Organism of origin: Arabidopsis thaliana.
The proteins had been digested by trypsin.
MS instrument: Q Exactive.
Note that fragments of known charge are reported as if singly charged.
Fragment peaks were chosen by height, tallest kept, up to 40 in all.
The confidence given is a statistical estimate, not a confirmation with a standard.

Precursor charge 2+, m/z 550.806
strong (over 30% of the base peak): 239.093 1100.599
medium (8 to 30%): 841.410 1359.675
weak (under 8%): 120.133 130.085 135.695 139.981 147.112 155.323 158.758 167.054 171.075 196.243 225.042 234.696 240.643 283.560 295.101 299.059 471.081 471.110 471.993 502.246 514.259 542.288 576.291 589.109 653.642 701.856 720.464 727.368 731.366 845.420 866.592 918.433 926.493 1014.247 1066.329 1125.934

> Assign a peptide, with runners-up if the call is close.
- VREEVNNLK | very high, 98%

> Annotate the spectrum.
{"y1-NH3+": 130.085, "y1+": 147.112, "b4+": 514.259, "precursor-NH3++": 542.288, "b6+": 727.368, "b7+": 841.410, "precursor+": 1100.599}

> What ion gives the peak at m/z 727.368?
The ion b6+ gives the peak at m/z 727.368; it corresponds to the first 6 residues (VREEVN), charge 1+.